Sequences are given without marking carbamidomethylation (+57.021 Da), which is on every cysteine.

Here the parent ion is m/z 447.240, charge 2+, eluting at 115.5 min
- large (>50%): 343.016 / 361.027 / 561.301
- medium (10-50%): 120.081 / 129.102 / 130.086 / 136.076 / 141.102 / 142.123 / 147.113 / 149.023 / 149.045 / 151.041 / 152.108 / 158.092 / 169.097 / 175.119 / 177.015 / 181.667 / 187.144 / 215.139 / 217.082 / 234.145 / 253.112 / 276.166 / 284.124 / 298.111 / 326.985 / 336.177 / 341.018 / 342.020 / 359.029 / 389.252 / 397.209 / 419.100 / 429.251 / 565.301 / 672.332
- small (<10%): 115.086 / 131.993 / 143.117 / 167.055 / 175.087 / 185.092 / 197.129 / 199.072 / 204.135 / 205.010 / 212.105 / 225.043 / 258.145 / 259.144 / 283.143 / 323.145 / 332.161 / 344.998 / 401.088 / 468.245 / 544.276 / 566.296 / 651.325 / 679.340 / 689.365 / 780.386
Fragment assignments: 147.113 = y1 | 234.145 = y2 | 397.209 = y3 | 468.245 = y4 | 565.301 = y5 | 679.340 = y6 | 780.386 = y7 | 215.139 = b2 | 129.102 = y1-H2O | 130.086 = y1-NH3 | 197.129 = b2-H2O | 187.144 = a2 | 136.076 = imm. Y
Call: LTNPAYSK
Probability: 0.99
Alternatives: none
Formula: C40H64N10O13
Calculated monoisotopic mass: 892.4654 Da
Bond coverage: 7 of 7
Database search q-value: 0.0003
Residues the ladder does not order: none

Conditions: Sample species: Mycobacterium tuberculosis H37Rv. The protein sample was treated with trypsin for digestion. MS/MS acquired on Orbitrap Eclipse.